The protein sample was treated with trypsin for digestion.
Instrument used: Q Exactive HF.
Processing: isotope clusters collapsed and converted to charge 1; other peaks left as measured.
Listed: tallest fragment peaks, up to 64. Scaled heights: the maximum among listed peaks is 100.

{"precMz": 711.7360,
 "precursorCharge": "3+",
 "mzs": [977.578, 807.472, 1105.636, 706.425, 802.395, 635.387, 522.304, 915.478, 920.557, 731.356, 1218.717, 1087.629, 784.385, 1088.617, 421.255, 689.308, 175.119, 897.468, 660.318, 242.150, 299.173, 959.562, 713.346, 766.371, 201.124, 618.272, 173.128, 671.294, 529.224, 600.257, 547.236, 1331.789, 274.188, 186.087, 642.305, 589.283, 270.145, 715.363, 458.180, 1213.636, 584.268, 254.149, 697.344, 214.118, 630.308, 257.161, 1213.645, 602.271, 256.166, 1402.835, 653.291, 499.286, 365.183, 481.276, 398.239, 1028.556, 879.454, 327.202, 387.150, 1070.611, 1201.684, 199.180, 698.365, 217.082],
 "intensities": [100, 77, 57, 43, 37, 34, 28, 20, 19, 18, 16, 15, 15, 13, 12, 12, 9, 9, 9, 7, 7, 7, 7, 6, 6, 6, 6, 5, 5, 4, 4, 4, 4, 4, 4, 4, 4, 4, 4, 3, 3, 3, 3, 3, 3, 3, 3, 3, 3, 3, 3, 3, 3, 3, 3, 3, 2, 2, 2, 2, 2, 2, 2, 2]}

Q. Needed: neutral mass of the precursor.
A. 2132.186 Da, the result of (m/z minus 1.00728) times 3.

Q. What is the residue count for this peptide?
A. Its length is 21 residues.

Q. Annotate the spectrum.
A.
  175.119 y1
  274.188 y2
  421.255 y3
  522.304 y4
  635.387 y5
  706.425 y6
  807.472 y7
  920.557 y8
  977.578 y9
  1105.636 y10
  1218.717 y11
  1402.835 y13
  201.124 b2
  589.283 b6
  660.318 b7
  731.356 b8
  802.395 b9
  915.478 b10
  1028.556 b11
  1213.645 b13
  257.161 y2-NH3
  959.562 y9-H2O
  1087.629 y10-H2O
  1088.617 y10-NH3
  1201.684 y11-NH3
  270.145 b3-H2O
  642.305 b7-H2O
  713.346 b8-H2O
  784.385 b9-H2O
  897.468 b10-H2O
  173.128 a2
  186.087 int QG
  214.118 int AAA
  217.082 int SE
  242.150 int LQ
  256.166 int AAL
  299.173 int LQG
  327.202 int AAAL

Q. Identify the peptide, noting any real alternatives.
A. ISSETAAAALLQGLTALTFVR [99%]

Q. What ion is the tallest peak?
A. The m/z 977.578 peak is y9, meaning the last 9 residues (GLTALTFVR), charge 1+.

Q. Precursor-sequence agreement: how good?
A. Calculation gives m/z 711.7353, hence an error of +1.0 ppm.